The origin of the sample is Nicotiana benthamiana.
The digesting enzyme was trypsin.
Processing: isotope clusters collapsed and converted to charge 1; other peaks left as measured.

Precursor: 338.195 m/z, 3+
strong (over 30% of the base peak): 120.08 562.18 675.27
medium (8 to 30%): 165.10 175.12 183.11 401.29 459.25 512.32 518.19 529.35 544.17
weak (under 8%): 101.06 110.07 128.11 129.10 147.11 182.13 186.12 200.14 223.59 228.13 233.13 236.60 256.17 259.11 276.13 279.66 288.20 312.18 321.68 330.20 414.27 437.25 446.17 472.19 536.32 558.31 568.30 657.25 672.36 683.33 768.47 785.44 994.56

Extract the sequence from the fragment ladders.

The 3+ precursor ion, m/z 338.195, has neutral mass 1011.563 Da.

y ions in order from the C-terminus, measured from water plus a proton (19.018):
y1 175.12: +156.10 = R
y2 312.18: +137.06 = H
y3 459.25: +147.07 = F
y4 558.31: +99.06 = V
y5 672.36: +114.05 = N
y6 785.44: +113.08 = L/I
Subtract the last y ion from the whole peptide (MH+): 227.13 = perhaps A + R, or L/I + N, or Q + V (order unknown)

Reading, N- to C-terminus: <gap 227.13>LNVFHR (unresolved stretches are given as masses). I and L are not distinguished.

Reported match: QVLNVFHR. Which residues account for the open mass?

The gap of 227.13 is QV, calculated 227.127.
The whole peptide comes to 1011.561 Da, against 1011.563 measured.

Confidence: almost certain, 99%
Peaks accounted for:
110.07,imm H
120.08,imm F
175.12,y1
200.14,a2
228.13,b2
279.66,y4^2
312.18,y2
437.25,b4-18
459.25,y3
536.32,b5-18
558.31,y4
672.36,y5
785.44,y6